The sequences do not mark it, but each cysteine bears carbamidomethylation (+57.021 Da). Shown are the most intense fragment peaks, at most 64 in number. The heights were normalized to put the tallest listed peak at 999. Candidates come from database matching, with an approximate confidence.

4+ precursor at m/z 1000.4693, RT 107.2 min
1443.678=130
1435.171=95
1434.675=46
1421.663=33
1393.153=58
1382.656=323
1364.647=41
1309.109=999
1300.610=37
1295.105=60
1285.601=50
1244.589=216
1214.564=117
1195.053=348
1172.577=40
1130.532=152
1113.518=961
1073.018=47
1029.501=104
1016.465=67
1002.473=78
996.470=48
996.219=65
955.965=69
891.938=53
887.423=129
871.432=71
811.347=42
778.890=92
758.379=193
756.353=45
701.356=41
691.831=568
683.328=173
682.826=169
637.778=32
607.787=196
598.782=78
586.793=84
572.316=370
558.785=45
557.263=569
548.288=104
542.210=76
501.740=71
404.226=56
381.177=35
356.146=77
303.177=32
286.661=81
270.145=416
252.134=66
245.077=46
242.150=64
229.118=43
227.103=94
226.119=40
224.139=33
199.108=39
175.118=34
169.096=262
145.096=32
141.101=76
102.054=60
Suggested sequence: RYVEPPEMIGPMRPEQFSDEVEPATPEEGEPATQR [leaning] or RYVQ(deam)PPEMIGPMRPEQFSDEVEPATPEEGEPATQR [doubtful]
Ion assignments (first sequence): y1 175.118, y2 303.177, y3 404.226, y5 572.316, y5(2+) 286.661, y6 701.356, y7 758.379, y8 887.423, y9 1016.465, y10 1113.518, y10(2+) 557.263, y11 1214.564, y11(2+) 607.787, y12 1285.601, y13 1382.656, y13(2+) 691.831, y14(2+) 756.353, b4 548.288, b7 871.432, b8 1002.473, b8(2+) 501.740, b10 1172.577, b10(2+) 586.793, b13(2+) 778.890, b15(2+) 891.938, b16(2+) 955.965, b17(2+) 1029.501, b18(2+) 1073.018, b19(2+) 1130.532, b20(2+) 1195.053, b21(2+) 1244.589, b22(2+) 1309.109, b24(2+) 1393.153, b25(2+) 1443.678, y11-18(2+) 598.782, y13-18 1364.647, y13-18(2+) 682.826, b25-18(2+) 1434.675, b25-17(2+) 1435.171, parent-17(4+) 996.219, internal PA-28 141.101, internal PA 169.096, internal TP 199.108, internal EP 227.103, internal VE 229.118, internal DE 245.077, internal PAT-18 252.134, internal PAT 270.145, internal PEE 356.146, internal PEEGE 542.210, imm E 102.054, y13-18(2+) 13C 683.328, parent-17(4+) 13C 996.470

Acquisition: Sample source (organism): Homo sapiens. Sample conditions: strain: K562; material: cytoplasmic fraction; extract: total protein; method: nanoLC-MS/MS Q Exactive Plus, data-dependent. Enzyme: trypsin. These are HCD spectra.